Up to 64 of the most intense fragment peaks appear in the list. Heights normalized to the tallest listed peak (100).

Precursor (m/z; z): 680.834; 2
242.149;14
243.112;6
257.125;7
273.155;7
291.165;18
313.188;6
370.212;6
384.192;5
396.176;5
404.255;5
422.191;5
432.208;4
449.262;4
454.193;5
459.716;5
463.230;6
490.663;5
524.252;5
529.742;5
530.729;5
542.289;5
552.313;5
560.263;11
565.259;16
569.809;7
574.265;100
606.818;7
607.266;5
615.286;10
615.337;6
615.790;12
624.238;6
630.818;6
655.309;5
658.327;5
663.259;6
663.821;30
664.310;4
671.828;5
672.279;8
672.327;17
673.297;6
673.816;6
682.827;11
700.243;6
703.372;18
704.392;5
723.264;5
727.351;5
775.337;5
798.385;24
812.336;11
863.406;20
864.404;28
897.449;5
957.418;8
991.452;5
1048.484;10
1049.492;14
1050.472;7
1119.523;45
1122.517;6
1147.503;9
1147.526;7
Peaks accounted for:
291.165 → y(3)
404.255 → y(4)
703.372 → y(7)
863.406 → y(8)
432.208 → y(8)^2
991.452 → y(9)
1048.484 → y(10)
1119.523 → y(11)
560.263 → y(11)^2
242.149 → b(2)
313.188 → b(3)
370.212 → b(4)
957.418 → b(9)
273.155 → y(3)-H2O
615.286 → y(12)-H2O^2
615.790 → y(12)-NH3^2
812.336 → b(8)-NH3
671.828 → p-H2O^2
672.327 → p-NH3^2
257.125 → int(QAG)
Best match: LQAGQC[+57.0215]GNQIGSK, probability 50% or IQAGQC[+57.0215]GNQIGSK, probability 50%
Measured neutral mass: 1359.653 Da

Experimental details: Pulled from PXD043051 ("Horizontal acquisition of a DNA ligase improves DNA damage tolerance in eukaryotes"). The sample material stems from Adineta vaga. The proteins were cleaved with trypsin. Tandem mass spectra were obtained on timsTOF Pro.